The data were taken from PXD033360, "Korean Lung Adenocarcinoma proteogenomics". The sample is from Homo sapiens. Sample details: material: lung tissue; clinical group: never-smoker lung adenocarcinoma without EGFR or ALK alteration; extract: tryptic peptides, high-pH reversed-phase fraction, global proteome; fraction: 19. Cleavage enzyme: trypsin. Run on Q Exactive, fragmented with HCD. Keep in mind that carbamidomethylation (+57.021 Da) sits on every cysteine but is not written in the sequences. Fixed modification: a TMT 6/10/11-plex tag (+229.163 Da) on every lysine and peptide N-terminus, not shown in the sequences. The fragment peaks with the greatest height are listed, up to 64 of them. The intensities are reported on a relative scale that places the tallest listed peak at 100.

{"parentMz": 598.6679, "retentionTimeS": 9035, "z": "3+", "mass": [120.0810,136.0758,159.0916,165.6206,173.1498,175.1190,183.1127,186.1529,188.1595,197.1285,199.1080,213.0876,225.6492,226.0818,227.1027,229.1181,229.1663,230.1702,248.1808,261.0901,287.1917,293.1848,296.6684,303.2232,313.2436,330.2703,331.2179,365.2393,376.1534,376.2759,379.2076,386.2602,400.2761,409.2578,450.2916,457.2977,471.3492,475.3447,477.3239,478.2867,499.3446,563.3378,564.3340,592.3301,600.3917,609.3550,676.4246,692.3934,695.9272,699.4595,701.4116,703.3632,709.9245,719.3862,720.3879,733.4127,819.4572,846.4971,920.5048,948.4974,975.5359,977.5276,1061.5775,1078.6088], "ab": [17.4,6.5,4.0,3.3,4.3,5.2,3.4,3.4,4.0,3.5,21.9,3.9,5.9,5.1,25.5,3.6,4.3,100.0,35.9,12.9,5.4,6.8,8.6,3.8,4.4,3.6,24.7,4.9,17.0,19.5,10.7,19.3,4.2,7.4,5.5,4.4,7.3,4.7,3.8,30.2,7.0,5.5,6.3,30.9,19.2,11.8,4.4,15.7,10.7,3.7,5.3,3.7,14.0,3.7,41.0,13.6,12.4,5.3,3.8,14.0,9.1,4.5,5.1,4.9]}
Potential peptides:
1. TFNQVEIKPEM (prob. 0.99)
Mods: only the fixed ones | Formula: C75[13C]8H134N16[15N]2O23S | Calculated mass: 1792.9799 Da | From protein: Small ribosomal subunit protein uS19 (RPS15, P62841) | Protein positions: 101-111 | Organism: Homo sapiens | Precursor neutral mass: 1792.982 Da
Peak annotations: 230.1702 (cleaved tag) | 720.3879 (b4) | 592.3301 (b3) | 478.2867 (b2) | 331.2179 (b1) | 600.3917 (internal-EIK) | 120.0810 (immonium F) | 376.1534 (y3) | 692.3934 (a4) | 948.4974 (b6) | 709.9245 (b8 2+) | 733.4127 (y4) | 261.0901 (y2-H2O) | 819.4572 (b5) | 975.5359 (y6) | 564.3340 (a3) | 450.2916 (a2) | 846.4971 (y5) | 701.4116 (b8-NH3 2+) | 1061.5775 (b7) | 920.5048 (a6) | 303.2232 (a1) | 703.3632 (b4-NH3) | 699.4595 (internal-VEIK)